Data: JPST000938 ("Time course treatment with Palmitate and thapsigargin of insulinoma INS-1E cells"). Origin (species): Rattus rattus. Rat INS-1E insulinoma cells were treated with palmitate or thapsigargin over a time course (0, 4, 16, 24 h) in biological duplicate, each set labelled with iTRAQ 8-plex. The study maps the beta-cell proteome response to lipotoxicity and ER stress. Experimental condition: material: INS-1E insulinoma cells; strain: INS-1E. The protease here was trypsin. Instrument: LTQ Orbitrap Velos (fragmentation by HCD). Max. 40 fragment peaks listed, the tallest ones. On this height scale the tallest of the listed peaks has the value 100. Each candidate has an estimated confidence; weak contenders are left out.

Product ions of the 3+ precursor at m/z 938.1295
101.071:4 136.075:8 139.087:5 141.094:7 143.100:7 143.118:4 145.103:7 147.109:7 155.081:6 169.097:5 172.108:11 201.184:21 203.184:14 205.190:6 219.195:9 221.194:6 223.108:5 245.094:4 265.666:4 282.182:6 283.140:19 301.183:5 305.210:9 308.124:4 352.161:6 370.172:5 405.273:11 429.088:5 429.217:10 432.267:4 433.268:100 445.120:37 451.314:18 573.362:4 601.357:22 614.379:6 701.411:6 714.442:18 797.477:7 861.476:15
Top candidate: [+304.2054]-QPAIM[+15.9949]PGQSYGLEDGSC[+57.0215]SYK[+304.2054]
Match probability: 0.90
Modifications: an iTRAQ 8-plex tag on the N-terminus, oxidation on M5, carbamidomethylation on C17 and an iTRAQ 8-plex tag on K20
Molecular formula: C107[13C]14H190N30[15N]2O40S2
Calculated mass: 2811.3669 Da
Precursor error: -0.1 ppm
Matched intensity: 63%
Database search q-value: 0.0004
Order not shown by the fragments: P2-A3, P6-C17
Labelled peaks:
* 101.071 = imm(Q)
* 136.075 = imm(Y)
* 155.081 = PG internal
* 169.097 = PA internal
* 245.094 = M[+15.9949]P internal
* 282.182 = PAI internal
* 283.140 = PGQ internal
* 305.210 = tag ion
* 308.124 = SYG internal
* 370.172 = PGQS internal
* 405.273 = a1
* 429.217 = PAIM[+15.9949] internal
* 433.268 = b1
* 451.314 = y1
* 573.362 = a3
* 601.357 = b3
* 614.379 = y2
* 701.411 = y3
* 714.442 = b4
* 797.477 = b5-64
* 861.476 = b5